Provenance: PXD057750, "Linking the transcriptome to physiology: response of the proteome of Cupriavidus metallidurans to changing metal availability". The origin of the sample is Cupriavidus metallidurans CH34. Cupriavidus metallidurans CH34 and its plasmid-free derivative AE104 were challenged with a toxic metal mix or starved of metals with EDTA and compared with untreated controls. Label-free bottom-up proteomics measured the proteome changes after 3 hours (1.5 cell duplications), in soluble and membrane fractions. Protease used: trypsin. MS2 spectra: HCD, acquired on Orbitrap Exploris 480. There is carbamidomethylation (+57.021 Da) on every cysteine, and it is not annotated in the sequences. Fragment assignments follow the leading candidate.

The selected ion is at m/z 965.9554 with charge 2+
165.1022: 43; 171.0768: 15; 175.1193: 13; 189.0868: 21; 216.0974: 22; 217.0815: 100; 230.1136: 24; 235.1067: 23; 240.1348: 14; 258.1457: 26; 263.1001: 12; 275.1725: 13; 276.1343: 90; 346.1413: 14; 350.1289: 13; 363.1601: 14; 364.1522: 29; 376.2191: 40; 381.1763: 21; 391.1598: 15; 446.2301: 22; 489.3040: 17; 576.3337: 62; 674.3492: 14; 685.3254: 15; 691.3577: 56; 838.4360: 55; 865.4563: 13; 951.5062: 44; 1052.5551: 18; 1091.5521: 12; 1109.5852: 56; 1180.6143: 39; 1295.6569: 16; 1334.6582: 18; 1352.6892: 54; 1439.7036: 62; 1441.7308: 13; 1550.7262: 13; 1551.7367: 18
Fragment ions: 275.1725 [y2+]; 376.2191 [y3+]; 489.3040 [y4+]; 576.3337 [y5+]; 691.3577 [y6+]; 838.4360 [y7+]; 951.5062 [y8+]; 1052.5551 [y9+]; 1109.5852 [y10+]; 1180.6143 [y11+]; 1295.6569 [y12+]; 1352.6892 [y13+]; 1439.7036 [y14+]; 217.0815 [b2+]; 364.1522 [b3+]; 258.1457 [y2-NH3+]; 1091.5521 [y10-H2O+]; 1334.6582 [y13-H2O+]; 1550.7262 [y15-NH3+]; 346.1413 [b3-H2O+]; 189.0868 [a2+]; 216.0974 [int. QS]; 230.1136 [int. TQ]; 276.1343 [int. FQ]; 391.1598 [int. DFQ]; 1551.7367 [y15-NH3+ isotope]
Shortlist:
1. TDFQSGDAGTLFDSLTQK | confident
Modified residues: none
Chemical formula: C83H127N21O32
Monoisotopic mass: 1929.8956 Da
Share of listed intensity explained: 79%
Cleavages seen: 15 of 17
From protein: Bifunctional protein: Zn-dependent hydrolase including glyoxylases (N-terminal) and Rhodanese-related sulfurtransferase (C-terminal) (Rmet_3484, Q1LHM0)
Observed mass: 1929.896 Da